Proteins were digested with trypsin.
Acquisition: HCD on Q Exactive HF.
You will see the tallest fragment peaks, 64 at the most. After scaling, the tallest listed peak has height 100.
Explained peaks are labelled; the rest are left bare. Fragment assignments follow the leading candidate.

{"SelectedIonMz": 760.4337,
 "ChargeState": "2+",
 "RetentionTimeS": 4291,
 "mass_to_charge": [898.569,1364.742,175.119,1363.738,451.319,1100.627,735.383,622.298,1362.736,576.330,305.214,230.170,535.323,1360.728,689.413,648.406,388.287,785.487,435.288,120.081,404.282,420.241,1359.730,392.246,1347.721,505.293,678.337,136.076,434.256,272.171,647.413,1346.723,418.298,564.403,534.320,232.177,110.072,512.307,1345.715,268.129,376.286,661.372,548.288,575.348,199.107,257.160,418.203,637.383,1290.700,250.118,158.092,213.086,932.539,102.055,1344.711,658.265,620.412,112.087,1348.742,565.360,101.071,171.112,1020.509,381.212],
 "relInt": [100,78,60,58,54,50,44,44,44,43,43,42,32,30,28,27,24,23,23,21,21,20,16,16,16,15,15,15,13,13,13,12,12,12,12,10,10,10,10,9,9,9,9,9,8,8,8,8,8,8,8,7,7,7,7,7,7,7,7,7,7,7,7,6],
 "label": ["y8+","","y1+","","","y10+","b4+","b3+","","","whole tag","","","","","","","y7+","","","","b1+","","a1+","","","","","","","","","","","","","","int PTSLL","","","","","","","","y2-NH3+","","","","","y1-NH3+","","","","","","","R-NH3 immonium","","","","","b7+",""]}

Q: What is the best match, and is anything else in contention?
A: (+304.21)-DSDLPTSLLVR - almost certain, 99%

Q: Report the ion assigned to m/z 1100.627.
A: The peak at m/z 1100.627 is assigned to y10+, which represents the last 10 residues (SDLPTSLLVR), charge 1+.

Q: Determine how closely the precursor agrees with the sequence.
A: Theoretical m/z 760.4362; mass error -3.3 ppm.

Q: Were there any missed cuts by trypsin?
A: None.